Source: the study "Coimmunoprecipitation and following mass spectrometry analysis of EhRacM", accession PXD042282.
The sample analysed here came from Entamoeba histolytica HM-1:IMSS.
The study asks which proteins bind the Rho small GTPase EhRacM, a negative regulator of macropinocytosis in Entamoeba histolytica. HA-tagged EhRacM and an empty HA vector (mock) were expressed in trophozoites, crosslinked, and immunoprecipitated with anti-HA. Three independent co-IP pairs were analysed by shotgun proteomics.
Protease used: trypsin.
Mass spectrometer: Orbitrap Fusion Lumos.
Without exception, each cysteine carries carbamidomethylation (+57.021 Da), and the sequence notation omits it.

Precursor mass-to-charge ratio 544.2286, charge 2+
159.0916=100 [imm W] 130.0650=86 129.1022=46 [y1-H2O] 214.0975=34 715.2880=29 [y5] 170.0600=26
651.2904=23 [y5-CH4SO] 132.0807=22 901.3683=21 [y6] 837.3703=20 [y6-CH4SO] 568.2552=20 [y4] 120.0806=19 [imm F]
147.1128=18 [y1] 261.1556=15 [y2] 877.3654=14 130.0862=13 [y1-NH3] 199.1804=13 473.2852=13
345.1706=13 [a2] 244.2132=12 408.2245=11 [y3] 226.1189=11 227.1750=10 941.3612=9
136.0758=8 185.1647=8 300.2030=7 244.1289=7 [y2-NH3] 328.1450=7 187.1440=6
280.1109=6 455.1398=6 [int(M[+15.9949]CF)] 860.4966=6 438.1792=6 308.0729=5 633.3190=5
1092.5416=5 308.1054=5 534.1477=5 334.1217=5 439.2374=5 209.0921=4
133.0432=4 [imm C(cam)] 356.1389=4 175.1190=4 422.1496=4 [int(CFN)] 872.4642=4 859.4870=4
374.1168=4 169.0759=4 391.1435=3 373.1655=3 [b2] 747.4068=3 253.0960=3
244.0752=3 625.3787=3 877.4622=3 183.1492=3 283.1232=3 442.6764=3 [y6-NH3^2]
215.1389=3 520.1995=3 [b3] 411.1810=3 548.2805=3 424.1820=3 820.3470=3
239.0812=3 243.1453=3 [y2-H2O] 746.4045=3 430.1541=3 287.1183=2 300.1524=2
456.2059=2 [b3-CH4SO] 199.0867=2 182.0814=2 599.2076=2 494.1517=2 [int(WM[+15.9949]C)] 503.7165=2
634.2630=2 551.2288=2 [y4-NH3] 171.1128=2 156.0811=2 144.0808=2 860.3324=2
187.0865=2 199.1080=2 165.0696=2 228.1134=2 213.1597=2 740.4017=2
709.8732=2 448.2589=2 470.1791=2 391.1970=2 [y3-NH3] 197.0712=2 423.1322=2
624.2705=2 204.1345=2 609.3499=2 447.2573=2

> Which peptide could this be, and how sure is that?
WWM[+15.9949]CFNK
Confidence in the match: secure
Looks chimeric with: ILIIGESGVGK (2+, m/z 543.33): y2 204.13, b2 227.18, y5 447.26, y7 633.32, y8 746.40, y9 859.49